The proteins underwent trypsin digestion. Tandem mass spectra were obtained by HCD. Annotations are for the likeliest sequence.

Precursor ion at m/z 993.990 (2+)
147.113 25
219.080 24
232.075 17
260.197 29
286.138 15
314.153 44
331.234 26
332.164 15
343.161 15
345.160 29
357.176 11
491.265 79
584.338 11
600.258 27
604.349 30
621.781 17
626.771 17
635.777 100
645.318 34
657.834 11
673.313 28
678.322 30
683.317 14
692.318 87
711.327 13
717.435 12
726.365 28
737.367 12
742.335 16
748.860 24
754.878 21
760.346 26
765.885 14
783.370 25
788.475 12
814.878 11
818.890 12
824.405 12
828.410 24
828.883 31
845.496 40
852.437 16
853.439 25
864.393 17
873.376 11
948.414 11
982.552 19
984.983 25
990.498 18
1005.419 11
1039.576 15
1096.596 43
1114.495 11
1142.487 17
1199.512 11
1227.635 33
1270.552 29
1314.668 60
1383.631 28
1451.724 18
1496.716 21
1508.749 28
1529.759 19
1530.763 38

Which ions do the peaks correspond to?
y1+ +K (147.113) | y2+ +L (260.197) | y3+ +A (331.234) | y4+ +C(+57.02) (491.265) | y5+ +I (604.349) | y6+ +L (717.435) | y7+ +A (788.475) | y8+ +G (845.496) | y9+ +H (982.552) | y10+ +G (1039.576) | y11+ +G (1096.596) | y12+ +M (1227.635) | y13+ +S (1314.668) | y13++ (657.834) | y14+ +H (1451.724) | y14++ (726.365) | y15+ +G (1508.749) | y15++ (754.878) | y16++ +F (828.410) | b2+ +MS (219.080) | b3+ +I (332.164) | b6+ +FGH (673.313) | b7+ +S (760.346) | b9+ +MG (948.414) | b11+ +GH (1142.487) | b12+ +G (1199.512) | b12++ (600.258) | b13+ +A (1270.552) | b13++ (635.777) | b14+ +L (1383.631) | b14++ (692.318) | b15+ +I (1496.716) | b15++ (748.860) | b16++ +C(+57.02) (828.883) | b17++ +A (864.393) | b3-H2O+ (314.153) | b7-H2O+ (742.335) | b8-H2O+ (873.376) | b13-H2O++ (626.771) | b14-H2O++ (683.317) | a6+ (645.318) | a11+ (1114.495) | prec-H2O++ (984.983) | internal C(+57.02)A (232.075) | internal IC(+57.02)A (345.160)

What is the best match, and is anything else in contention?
{"MSIFGHSMGGHGALIC(+57.02)ALK": "very strong"}

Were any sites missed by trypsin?
It has none.

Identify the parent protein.
S-formylglutathione hydrolase (Esd, Q9R0P3), residues 143 to 161.

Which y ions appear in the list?
y1, y2, y3, y4, y5, y6, y7, y8, y9, y10, y11, y12, y13, y14, y15 and y16.